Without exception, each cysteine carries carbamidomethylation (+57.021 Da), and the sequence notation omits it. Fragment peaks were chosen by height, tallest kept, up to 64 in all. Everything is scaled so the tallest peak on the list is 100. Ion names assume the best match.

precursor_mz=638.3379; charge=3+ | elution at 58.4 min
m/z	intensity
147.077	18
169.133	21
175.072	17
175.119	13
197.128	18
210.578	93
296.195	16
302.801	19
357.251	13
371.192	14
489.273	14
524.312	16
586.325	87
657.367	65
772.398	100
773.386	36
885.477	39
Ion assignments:
y1 +R: 175.119
y4 +SNL: 489.273
y5 +P: 586.325
y6 +A: 657.367
y7 +D: 772.398
y8 +I: 885.477
b2 +SS: 175.072
b4 +PV: 371.192
a2: 147.077
int PV-28: 169.133
int PV: 197.128
int PVV: 296.195
Suggested sequence: SSPVVIDASTAIDAPSNLR (90%)
Modified residues: none
Elemental formula: C81H137N23O30
Calculated mass: 1911.9902 Da
Mass error: +0.9 ppm
Bonds covered: 8 of 18
Source protein: Fibronectin (FN1, P02751)
Residues: 1983-2001
Taxon: Homo sapiens
Precursor neutral mass: 1911.992 Da

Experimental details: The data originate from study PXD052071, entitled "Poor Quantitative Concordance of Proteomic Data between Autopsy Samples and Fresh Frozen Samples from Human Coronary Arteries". Taxon: Homo sapiens. Experimental condition: material: left anterior descending coronary artery, distal segment. Protease used: trypsin. The peptide ions were fragmented by HCD; the mass spectrometer was Q Exactive HF.